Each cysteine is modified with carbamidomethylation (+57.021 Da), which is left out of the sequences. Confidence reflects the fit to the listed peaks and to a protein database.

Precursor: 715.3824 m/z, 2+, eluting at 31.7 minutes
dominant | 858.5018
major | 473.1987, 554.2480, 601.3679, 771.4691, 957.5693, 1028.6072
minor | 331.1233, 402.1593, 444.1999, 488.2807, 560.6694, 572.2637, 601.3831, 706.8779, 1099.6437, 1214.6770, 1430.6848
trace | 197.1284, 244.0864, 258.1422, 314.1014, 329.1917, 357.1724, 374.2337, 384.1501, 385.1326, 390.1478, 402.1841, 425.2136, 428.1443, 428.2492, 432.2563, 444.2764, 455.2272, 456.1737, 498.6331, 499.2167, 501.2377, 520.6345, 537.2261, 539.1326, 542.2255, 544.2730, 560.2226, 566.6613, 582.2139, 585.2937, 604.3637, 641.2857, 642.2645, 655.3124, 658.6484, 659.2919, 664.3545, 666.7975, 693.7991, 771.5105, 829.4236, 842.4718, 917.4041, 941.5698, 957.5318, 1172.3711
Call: SQDAAVSGILGGQVK
Assignment confidence: near certain
Chemical formula: C60H104N18O22
Calculated monoisotopic mass: 1428.7573 Da
Explained intensity: 68%
Bond coverage: 9 of 14
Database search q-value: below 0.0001
Assignments: internal-AVS (258.1422); b(3)-NH3 (314.1014); b(3) (331.1233); internal-DAAV (357.1724); y(3) (374.2337); b(4)-H2O (384.1501); b(4)-NH3 (385.1326); b(4) (402.1593); b(5)-NH3 (456.1737); b(5) (473.1987); y(5) (488.2807); a(6) (544.2730); b(6)-H2O (554.2480); b(6) (572.2637); y(6) (601.3679); b(7)-H2O (641.2857); b(7)-NH3 (642.2645); b(7) (659.2919); precursor-NH3 2+ (706.8779); y(8) (771.4691); y(9) (858.5018); y(10) (957.5693); y(11) (1028.6072); y(12) (1099.6437); y(13) (1214.6770)

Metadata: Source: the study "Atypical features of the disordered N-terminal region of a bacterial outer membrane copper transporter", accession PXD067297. The sample originates from Caulobacter vibrioides NA1000. The sample: strain: NA1000; medium: PYE. Enzymatic digestion was performed using trypsin. Spectra were acquired on timsTOF Pro.